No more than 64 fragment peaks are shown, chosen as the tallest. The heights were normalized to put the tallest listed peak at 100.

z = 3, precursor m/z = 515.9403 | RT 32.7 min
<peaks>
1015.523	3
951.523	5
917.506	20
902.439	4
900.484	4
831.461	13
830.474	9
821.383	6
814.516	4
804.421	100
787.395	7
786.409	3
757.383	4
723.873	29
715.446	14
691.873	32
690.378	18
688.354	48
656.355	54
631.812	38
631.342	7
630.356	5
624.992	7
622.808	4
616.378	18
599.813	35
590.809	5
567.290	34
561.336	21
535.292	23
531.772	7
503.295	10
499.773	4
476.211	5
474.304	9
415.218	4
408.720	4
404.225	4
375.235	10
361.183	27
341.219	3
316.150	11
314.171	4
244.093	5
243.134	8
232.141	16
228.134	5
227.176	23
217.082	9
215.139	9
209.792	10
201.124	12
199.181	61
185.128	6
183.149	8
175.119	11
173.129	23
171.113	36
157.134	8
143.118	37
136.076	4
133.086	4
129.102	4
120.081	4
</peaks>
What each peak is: 143.118 a2 | 171.113 b2 | 175.119 y1 | 232.141 y2 | 314.171 ALE internal | 361.183 y3 | 408.720 y7(2+) | 476.211 y4 | 499.773 y9-CH4SO(2+) | 531.772 y9(2+) | 535.292 y10-CH4SO(2+) | 567.290 y10(2+) | 599.813 y11-CH4SO(2+) | 622.808 y11-H2O(2+) | 631.812 y11(2+) | 656.355 y12-CH4SO(2+) | 688.354 y12(2+) | 691.873 y13-CH4SO(2+) | 723.873 y13(2+)
Best candidate: VALEAM(ox)VLARN(deam)EGR
How sure: 0.99
Alternatives: none
Mods: oxidation on M6 and deamidation on N11; Precursor mass error: +0.6 ppm; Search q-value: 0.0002; Observed mass: 1544.799 Da; Order not shown by the fragments: M6-V7, L8-R10

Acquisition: The sample originates from Cupriavidus necator H16. Recorded for this sample: strain: H16 (DSM 428); genome: GCA_000009285.2; material: whole cells; setting: chemostat steady state; medium: minimal medium, ammonium limitation (fructose carbon source); dilution rate: 0.25 per hour. The protease used was trypsin. Instrument: Q Exactive HF, HCD.